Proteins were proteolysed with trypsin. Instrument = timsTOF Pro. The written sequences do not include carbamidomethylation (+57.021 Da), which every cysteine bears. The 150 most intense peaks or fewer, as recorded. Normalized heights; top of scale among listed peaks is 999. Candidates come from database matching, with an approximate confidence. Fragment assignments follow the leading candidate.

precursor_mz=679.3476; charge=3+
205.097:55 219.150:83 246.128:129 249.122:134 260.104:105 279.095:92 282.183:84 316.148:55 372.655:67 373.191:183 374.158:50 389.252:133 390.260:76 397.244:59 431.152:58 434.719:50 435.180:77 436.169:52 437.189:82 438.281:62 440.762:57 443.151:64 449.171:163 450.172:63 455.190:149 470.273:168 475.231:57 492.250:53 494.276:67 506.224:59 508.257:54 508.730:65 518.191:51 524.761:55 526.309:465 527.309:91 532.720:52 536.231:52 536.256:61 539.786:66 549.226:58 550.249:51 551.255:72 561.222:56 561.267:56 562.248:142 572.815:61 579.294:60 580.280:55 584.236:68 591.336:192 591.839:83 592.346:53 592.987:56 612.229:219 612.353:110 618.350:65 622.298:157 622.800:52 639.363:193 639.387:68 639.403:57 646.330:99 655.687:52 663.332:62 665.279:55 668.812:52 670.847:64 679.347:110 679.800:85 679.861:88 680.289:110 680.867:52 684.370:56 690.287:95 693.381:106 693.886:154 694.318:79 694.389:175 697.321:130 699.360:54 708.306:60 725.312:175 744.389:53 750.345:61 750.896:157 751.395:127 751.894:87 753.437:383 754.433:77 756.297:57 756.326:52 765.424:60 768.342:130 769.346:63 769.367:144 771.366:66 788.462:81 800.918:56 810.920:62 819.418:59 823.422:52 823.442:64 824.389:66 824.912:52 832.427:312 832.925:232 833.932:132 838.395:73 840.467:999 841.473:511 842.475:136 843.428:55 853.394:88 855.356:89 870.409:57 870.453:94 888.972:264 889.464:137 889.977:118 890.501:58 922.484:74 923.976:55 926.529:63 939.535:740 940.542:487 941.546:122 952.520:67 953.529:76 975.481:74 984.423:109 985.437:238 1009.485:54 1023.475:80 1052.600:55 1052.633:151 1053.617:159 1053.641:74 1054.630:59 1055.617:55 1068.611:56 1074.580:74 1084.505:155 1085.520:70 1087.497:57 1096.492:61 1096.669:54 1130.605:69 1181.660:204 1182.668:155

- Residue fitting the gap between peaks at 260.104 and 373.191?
  Taking the difference yields 113.087, in agreement with leucine or isoleucine (L/I), residue mass 113.084.

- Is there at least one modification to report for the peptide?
  No, there is none to report.

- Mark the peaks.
  m/z 939.535: y8
m/z 470.273: y8++
m/z 1052.633: y9 +I
m/z 1181.660: y10 +E
m/z 591.336: y10++
m/z 693.381: y12++ +GF
m/z 750.896: y13++ +D
m/z 832.427: y14++ +Y
m/z 888.972: y15++ +L
m/z 646.330: y16+++ +C
m/z 260.104: b2 +VC
m/z 373.191: b3 +L
m/z 536.256: b4 +Y
m/z 708.306: b6 +DG
m/z 984.423: b8 +FE
m/z 494.276: y4-H2O
m/z 684.370: y12-H2O++
m/z 823.422: y14-H2O++
m/z 690.287: b6-H2O
m/z 508.257: a4
m/z 679.347: precursor+++
m/z 437.189: int(CLY)
m/z 591.839: y10++ iso1
m/z 592.346: y10++ iso2
m/z 693.886: y12++ iso1
m/z 694.389: y12++ iso2
m/z 751.395: y13++ iso1
m/z 751.894: y13++ iso2
m/z 832.925: y14++ iso1
m/z 940.542: y8 iso1
m/z 941.546: y8 iso2
m/z 1053.641: y9 iso1
m/z 1182.668: y10 iso1

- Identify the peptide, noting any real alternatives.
  VCLYDGFEIISNIHTVR, 99%